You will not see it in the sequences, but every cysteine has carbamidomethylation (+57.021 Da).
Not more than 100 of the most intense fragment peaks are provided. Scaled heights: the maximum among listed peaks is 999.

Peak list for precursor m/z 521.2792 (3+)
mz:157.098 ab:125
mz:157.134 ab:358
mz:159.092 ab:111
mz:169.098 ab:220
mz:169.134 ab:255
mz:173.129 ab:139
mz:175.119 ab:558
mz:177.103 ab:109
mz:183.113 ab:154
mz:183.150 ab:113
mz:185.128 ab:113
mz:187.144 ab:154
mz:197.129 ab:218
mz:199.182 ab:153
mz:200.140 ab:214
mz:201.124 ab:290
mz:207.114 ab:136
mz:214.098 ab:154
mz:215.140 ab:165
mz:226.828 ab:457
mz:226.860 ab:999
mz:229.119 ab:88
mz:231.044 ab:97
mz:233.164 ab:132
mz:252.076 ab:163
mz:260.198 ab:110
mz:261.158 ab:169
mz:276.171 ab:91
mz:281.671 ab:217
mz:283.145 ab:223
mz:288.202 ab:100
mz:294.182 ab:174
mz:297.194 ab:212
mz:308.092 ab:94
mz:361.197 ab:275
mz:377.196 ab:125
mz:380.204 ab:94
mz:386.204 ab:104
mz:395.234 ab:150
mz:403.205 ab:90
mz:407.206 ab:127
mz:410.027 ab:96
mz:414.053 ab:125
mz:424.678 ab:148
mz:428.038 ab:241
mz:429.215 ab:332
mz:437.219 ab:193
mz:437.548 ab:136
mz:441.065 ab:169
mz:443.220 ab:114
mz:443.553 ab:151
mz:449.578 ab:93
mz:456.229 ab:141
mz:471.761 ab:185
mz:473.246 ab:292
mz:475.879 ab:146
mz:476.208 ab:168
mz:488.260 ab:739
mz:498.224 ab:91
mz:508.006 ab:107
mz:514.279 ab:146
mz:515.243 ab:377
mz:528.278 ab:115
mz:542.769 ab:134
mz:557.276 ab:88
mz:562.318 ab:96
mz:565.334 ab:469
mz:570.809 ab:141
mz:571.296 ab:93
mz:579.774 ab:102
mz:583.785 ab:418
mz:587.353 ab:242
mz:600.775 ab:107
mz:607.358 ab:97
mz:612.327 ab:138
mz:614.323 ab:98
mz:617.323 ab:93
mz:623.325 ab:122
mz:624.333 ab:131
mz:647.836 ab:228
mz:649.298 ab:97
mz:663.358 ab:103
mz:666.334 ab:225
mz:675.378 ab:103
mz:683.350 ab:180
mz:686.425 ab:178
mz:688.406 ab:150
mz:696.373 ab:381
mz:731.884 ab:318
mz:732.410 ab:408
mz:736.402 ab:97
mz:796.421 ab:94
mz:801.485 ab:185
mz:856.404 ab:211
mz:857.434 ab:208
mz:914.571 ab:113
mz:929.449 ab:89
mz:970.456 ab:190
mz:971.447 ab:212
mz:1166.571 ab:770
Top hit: VPAKPVNCMGLTFK
Est. probability: 0.99
PTMs: only the fixed ones; Theoretical neutral mass: 1560.8156 Da; Mass error: +0.1 ppm; Share of listed intensity explained: 27%; Cleavages seen: 10 of 13; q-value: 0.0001; Protein match: Dihydroorotate dehydrogenase (quinone) (pyrD, P0A7E2); Location: 42-55; Measured neutral mass: 1560.816 Da; Order not shown by the fragments: P5-V6, G10-L11, F13-K14
Identified fragments:
294.182  y_2
395.234  y_3
565.334  y_5
696.373  y_6
856.404  y_7
970.456  y_8
1166.571  y_10
583.785  y_10^2
647.836  y_11^2
683.350  y_12^2
731.884  y_13^2
488.260  y_13^3
197.129  b_2
276.171  y_2-18
688.406  b_7-18
169.134  a_2
297.194  int. PAK
607.358  int. PAKPVN

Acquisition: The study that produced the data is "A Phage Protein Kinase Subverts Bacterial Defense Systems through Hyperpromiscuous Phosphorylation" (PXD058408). Organism of origin: Escherichia coli. Cells were lysed in guanidinium buffer, proteins precipitated on filter plates and digested with trypsin, and phosphopeptides enriched with Fe-NTA beads. Sample details: material: cells. The proteins had been digested by trypsin. Ion dissociation was performed by HCD.